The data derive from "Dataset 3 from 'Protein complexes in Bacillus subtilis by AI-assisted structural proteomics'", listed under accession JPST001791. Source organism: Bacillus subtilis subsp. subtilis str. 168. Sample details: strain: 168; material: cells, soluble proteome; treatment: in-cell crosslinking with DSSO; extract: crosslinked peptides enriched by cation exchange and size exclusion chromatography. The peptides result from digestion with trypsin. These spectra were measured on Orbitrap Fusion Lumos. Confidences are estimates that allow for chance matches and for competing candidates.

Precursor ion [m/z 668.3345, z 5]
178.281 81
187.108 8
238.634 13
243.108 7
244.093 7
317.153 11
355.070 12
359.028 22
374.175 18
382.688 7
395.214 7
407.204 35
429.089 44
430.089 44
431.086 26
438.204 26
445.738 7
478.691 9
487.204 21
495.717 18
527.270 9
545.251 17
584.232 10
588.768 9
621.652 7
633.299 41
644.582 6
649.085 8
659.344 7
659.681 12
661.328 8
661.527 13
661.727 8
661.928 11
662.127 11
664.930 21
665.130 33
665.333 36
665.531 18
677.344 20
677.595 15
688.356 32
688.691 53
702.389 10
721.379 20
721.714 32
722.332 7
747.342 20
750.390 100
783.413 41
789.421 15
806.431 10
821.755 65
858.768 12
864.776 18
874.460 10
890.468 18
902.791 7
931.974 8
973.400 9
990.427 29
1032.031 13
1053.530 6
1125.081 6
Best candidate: RYSPENQDVSVSLDHPAYIIYTSGSTGRPK, 99%
Mods: none; Formula: C146H225N41O49; Cleavages seen: 15 of 29; Source protein: Dimodular nonribosomal peptide synthase (dhbF, P45745); Protein positions: 591-620; Organism: Bacillus subtilis; Precursor neutral mass: 3336.636 Da; Residues the ladder does not order: R1-S3, P4-E5, H15-I20, G24-K30
Fragment ions: {"702.389": "y7", "789.421": "y8", "395.214": "y8++", "890.468": "y9", "445.738": "y9++", "1053.530": "y10", "527.270": "y10++", "874.460": "y16++", "931.974": "y17++", "621.652": "y17+++", "659.344": "y18+++", "1032.031": "y19++", "688.356": "y19+++", "721.379": "y20+++", "1125.081": "y21++", "750.390": "y21+++", "783.413": "y22+++", "821.755": "y23+++", "407.204": "b3", "633.299": "b5", "317.153": "b5++", "747.342": "b6", "374.175": "b6++", "438.204": "b7++", "990.427": "b8", "495.717": "b8++", "545.251": "b9++", "588.768": "b10++", "973.400": "b8-NH3", "487.204": "b8-NH3++", "664.930": "prec-NH3^5", "187.108": "VS internal", "243.108": "NQ internal", "244.093": "EN internal", "584.232": "PENQD internal", "659.681": "y18+++ M+1", "665.130": "prec-NH3^5 M+1", "665.333": "prec-NH3^5 M+2", "665.531": "prec-NH3^5 M+3", "688.691": "y19+++ M+1", "721.714": "y20+++ M+1"}